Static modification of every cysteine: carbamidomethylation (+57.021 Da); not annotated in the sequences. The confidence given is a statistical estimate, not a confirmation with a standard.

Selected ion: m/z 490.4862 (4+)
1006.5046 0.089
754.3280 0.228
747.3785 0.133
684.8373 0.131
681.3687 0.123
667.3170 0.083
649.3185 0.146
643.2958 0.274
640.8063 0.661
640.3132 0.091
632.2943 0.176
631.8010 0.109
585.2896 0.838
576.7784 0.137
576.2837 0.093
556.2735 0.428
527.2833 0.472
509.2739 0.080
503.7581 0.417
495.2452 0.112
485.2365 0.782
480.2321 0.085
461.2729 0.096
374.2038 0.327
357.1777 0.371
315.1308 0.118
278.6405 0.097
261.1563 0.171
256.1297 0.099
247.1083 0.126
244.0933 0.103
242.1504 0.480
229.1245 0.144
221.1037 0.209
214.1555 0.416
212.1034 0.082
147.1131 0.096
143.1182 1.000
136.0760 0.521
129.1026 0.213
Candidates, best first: no confident match

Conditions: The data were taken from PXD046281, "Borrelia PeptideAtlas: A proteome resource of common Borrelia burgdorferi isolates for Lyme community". Organism(s): Borreliella burgdorferi. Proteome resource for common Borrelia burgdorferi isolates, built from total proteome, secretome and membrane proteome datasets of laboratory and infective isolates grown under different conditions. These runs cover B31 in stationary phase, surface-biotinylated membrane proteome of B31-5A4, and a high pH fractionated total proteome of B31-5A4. Conditions of this sample: run type: fraction series; strain: B31-5A4; extract: total proteome, high pH reversed-phase fractionation; fraction: fraction 13.